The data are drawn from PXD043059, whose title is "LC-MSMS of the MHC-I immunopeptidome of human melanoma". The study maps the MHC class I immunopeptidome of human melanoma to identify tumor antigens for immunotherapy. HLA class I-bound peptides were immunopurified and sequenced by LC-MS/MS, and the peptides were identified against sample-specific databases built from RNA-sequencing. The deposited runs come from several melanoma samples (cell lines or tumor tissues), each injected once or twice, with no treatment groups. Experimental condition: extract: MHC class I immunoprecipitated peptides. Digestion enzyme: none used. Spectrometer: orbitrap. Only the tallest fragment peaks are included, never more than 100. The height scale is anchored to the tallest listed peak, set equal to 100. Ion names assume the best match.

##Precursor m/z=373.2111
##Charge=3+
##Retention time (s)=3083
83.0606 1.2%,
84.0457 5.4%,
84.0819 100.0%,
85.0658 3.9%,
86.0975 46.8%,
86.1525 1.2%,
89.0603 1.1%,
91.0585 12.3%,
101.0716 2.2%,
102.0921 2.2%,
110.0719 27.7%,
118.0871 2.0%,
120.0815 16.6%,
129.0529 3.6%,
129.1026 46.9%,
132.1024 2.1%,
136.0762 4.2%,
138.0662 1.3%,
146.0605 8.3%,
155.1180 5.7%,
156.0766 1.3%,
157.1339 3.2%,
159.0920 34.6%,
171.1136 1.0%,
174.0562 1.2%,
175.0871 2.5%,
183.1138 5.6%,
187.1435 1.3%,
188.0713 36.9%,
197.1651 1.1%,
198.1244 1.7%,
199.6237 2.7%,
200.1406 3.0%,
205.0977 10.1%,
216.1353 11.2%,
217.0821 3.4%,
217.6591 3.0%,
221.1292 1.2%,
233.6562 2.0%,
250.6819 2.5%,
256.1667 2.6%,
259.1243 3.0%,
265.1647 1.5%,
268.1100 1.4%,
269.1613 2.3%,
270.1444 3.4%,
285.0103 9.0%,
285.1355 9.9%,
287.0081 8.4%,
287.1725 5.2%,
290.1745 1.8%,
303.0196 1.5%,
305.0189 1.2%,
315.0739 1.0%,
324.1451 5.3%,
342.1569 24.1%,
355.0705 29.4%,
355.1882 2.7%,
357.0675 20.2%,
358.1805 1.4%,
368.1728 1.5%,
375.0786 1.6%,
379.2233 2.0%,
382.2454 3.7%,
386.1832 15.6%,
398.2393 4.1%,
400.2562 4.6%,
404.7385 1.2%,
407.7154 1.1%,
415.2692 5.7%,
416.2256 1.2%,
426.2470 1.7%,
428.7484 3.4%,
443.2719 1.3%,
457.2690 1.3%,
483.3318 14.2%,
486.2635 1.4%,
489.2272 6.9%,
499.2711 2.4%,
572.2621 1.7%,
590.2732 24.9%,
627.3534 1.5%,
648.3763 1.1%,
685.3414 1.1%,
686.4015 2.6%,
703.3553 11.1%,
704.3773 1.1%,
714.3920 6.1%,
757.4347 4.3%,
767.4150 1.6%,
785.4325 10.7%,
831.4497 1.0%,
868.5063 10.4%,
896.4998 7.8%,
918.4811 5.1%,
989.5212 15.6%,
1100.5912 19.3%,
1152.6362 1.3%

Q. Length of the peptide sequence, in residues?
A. It contains 9 residues.

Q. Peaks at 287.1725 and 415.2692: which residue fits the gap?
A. The separation is 128.0967, consistent with lysine (K) at residue mass 128.0950.

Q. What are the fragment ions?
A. 205.0977 = y1; 342.1569 = y2; 489.2272 = y3; 590.2732 = y4; 703.3553 = y5; 831.4497 = y6; 416.2256 = y6++; 918.4811 = y7; 989.5212 = y8; 200.1406 = b2; 287.1725 = b3; 415.2692 = b4; 457.2690 = b8++; 324.1451 = y2-H2O; 572.2621 = y4-H2O; 685.3414 = y5-H2O; 407.7154 = y6-NH3++; 486.2635 = y8-H2O++; 183.1138 = b2-NH3; 269.1613 = b3-H2O; 270.1444 = b3-NH3; 398.2393 = b4-NH3; 199.6237 = b4-NH3++; 256.1667 = b5-NH3++; 896.4998 = b8-NH3; 368.1728 = internal TFH-H2O; 386.1832 = internal TFH; 400.2562 = internal ASKI; 499.2711 = internal ITFH; 84.0819 = imm(K-NH3); 86.0975 = imm(L/I); 110.0719 = imm(H); 120.0815 = imm(F); 159.0920 = imm(W)

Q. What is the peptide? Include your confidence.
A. KASKITFHW (prob. 99%)